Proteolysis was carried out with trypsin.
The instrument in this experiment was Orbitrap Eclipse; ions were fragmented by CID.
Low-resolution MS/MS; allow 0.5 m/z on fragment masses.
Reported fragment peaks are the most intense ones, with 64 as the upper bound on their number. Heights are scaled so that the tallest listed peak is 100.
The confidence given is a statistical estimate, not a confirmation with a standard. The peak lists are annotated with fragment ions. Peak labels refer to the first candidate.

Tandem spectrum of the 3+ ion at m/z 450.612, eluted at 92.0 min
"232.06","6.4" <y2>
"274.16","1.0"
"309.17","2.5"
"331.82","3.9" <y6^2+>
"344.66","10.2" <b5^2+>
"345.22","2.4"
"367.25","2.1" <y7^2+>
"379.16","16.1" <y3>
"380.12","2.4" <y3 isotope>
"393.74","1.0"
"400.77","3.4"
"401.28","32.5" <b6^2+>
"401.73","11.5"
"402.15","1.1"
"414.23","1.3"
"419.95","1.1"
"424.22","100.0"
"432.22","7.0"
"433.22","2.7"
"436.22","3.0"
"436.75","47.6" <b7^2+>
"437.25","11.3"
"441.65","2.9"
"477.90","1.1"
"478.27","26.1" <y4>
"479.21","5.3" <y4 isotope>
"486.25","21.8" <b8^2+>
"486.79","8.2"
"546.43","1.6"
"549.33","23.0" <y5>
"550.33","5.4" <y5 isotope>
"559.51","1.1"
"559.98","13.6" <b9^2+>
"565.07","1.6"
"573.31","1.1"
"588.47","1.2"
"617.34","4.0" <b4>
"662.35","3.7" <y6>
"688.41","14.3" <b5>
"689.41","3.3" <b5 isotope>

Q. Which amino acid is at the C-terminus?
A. Arginine [R].

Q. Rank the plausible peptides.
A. [TMTpro]-AGLAALAVFGR
Confidence in the match: 0.99
Alternatives: none in contention

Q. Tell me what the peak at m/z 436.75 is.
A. m/z 436.75 is b7^2+: the first 7 residues (AGLAALA), charge 2+.

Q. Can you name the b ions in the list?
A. b4, b5, b6, b7, b8 and b9.